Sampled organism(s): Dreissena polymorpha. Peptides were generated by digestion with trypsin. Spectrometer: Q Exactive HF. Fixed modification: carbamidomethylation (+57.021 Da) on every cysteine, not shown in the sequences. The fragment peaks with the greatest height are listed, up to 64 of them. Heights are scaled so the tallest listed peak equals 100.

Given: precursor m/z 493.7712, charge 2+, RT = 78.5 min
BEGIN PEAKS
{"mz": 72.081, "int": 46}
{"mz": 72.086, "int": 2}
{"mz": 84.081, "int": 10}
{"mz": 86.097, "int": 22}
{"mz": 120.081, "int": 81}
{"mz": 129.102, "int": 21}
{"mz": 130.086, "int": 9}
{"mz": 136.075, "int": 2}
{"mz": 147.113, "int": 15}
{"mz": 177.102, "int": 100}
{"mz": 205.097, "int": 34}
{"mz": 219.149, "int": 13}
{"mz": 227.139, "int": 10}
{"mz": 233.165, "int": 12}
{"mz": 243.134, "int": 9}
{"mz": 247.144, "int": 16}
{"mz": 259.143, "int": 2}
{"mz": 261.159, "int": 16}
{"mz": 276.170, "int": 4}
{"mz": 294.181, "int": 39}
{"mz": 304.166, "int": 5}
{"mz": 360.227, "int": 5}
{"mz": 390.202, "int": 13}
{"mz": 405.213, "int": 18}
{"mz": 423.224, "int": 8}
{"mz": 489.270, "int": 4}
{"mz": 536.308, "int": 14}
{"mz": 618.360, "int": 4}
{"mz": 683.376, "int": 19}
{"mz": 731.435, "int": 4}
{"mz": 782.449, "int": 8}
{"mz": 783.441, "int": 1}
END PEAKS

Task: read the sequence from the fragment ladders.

The precursor at m/z 493.7712 with charge 2+ has a neutral mass of 985.528 Da.

Take water plus a proton (19.018) as the start and read the y series from the C-terminus:
y1 147.113: +128.095 = K
y2 294.181: +147.068 = F
y3 423.224: +129.043 = E
y4 536.308: +113.084 = L/I
y5 683.376: +147.068 = F
y6 782.449: +99.073 = V
Delta mass, final y ion to intact peptide (MH+): 204.09 = a gap (could be F + G, in either order)

b ions in order from the N-terminus, measured from a proton (1.007):
b2 205.097: +204.090 = a gap (could be F + G, in either order)
b3 304.166: +99.069 = V

So far the sequence reads <204.090>VFLEFK, with masses in place of the unread parts. L is written for L/I.

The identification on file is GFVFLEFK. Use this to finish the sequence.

GF weighs 204.090, for the gap of 204.090.
Its calculated mass is 985.527 Da, and the precursor gives 985.528.

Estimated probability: 0.99
Matched peaks: y1 at 147.11, y2 at 294.18, y3 at 423.22, y4 at 536.31, y5 at 683.38, y6 at 782.45, b2 at 205.10, b3 at 304.17, y1-18 at 129.10, y1-17 at 130.09, y3-18 at 405.21, a2 at 177.10, a3 at 276.17, int(FV-28) at 219.15, int(FL-28) at 233.17, int(LE) at 243.13, int(FV) at 247.14, int(FL) at 261.16, int(VFL) at 360.23, int(FLE) at 390.20, int(VFLE) at 489.27, immonium V at 72.08, immonium K-17 at 84.08, immonium L/I at 86.10, immonium F at 120.08